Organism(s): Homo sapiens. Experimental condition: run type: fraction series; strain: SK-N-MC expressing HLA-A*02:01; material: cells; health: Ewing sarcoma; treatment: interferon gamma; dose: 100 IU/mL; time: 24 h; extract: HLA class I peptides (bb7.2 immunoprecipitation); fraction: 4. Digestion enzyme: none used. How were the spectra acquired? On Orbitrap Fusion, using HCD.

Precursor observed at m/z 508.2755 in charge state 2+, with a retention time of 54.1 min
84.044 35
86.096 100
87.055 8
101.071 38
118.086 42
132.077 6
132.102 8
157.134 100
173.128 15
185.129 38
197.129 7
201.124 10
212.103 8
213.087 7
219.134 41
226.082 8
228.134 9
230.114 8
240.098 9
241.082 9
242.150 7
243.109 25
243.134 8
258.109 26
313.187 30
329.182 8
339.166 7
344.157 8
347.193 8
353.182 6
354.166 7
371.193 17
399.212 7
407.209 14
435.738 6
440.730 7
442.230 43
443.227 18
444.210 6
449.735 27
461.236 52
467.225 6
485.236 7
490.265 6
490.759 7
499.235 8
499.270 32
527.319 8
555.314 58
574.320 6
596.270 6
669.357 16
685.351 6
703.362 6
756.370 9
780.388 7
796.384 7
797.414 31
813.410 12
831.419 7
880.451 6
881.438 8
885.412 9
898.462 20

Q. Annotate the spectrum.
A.
ion	m/z
y1	118.09
y2	219.13
y3	347.19
y4	461.24
y5	574.32
y6	703.36
y7	831.42
b2	185.13
b3	313.19
b4	442.23
b5	555.31
b6	669.36
b7	797.41
b8	898.46
y2-H2O	201.12
y3-H2O	329.18
y4-H2O	443.23
y4-NH3	444.21
y6-H2O	685.35
y7-H2O	813.41
b7-NH3	780.39
b8-H2O	880.45
b8-NH3	881.44
a2	157.13
a5	527.32
prec-H2O++	499.27
internal-QT-H2O	212.10
internal-LN	228.13
internal-QT	230.11
internal-QE-H2O	240.10
internal-IQ	242.15
internal-NQ	243.11
internal-EL	243.13
internal-QE	258.11
internal-NQT	344.16
internal-IQE-H2O	353.18
internal-IQE	371.19
internal-QELN	485.24
imm. E-H2O	84.04
imm. L/I	86.10
imm. N	87.06
imm. Q	101.07

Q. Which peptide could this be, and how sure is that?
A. AIQELNQTV
Probability: 99%

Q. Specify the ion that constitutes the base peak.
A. It is a2 at m/z 157.134: the first 2 residues (AI), charge 1+, minus CO.

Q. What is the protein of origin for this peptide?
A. Protein PRR14L (PRR14L, Q5THK1), residues 925 to 933.